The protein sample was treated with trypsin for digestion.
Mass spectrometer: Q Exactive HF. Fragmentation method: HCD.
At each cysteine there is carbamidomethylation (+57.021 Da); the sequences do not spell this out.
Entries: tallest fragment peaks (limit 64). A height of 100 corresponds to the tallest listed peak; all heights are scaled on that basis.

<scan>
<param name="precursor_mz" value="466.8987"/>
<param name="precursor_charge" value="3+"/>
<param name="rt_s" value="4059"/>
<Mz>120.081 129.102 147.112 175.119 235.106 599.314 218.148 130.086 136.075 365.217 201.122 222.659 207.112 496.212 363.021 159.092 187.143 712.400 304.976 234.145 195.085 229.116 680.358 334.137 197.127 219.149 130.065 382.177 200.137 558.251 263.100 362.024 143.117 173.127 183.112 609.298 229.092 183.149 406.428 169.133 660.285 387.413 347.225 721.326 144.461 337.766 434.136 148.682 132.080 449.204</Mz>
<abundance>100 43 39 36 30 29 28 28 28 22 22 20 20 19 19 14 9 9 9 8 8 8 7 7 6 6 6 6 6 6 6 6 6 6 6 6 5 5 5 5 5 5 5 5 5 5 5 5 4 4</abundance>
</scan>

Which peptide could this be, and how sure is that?
LDNNTELSFFAK
Confidence in the match: 99%

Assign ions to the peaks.
120.081 (imm F) | 129.102 (y1-H2O) | 130.086 (y1-NH3) | 147.112 (y1) | 183.112 (y3(2+)) | 200.137 (y2-H2O) | 201.122 (a2) | 207.112 (int SF-CO) | 218.148 (y2) | 229.092 (int NN) | 229.116 (b2) | 235.106 (int SF) | 365.217 (y3) | 382.177 (int SFF) | 558.251 (b5) | 599.314 (y5) | 712.400 (y6)